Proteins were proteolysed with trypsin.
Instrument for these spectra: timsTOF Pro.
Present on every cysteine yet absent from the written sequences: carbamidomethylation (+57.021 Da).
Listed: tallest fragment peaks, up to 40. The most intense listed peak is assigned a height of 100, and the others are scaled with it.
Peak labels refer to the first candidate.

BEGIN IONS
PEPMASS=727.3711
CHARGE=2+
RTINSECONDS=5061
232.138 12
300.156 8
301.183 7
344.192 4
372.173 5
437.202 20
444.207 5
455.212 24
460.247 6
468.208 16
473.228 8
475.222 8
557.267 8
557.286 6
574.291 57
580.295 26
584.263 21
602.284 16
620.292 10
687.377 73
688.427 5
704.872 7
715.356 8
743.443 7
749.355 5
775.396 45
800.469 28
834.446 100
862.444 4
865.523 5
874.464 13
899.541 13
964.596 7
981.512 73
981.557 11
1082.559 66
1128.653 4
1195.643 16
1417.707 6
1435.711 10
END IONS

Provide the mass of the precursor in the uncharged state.
1452.728 Da, which is the difference m/z − 1.00728 multiplied by 2.

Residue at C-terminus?
The residue is arginine (R).

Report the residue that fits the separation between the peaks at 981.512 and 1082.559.
The match is threonine (T): gap 101.047, residue mass 101.048.

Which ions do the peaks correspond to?
y2 = 232.138, y6^2 = 344.192, b3 = 372.173, b4-H2O = 455.212, y4 = 460.247, b4 = 473.228, y5-NH3 = 557.267, y5 = 574.291, b5-H2O = 602.284, b5 = 620.292, y6 = 687.377, b6-H2O = 749.355, y7 = 834.446, y8 = 981.512, y9 = 1082.559, y10 = 1195.643

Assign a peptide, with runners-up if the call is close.
EELTFFINLDGR (prob. 99%)

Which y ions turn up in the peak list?
y2, y4, y5, y6, y7, y8, y9 and y10.

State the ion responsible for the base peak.
The peak at m/z 834.446 is the ion y7, which here means the last 7 residues (FINLDGR), charge 1+.

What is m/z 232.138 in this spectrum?
Peak at m/z 232.138, assigned y2: the last 2 residues (GR), charge 1+.

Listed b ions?
b3, b4 and b5.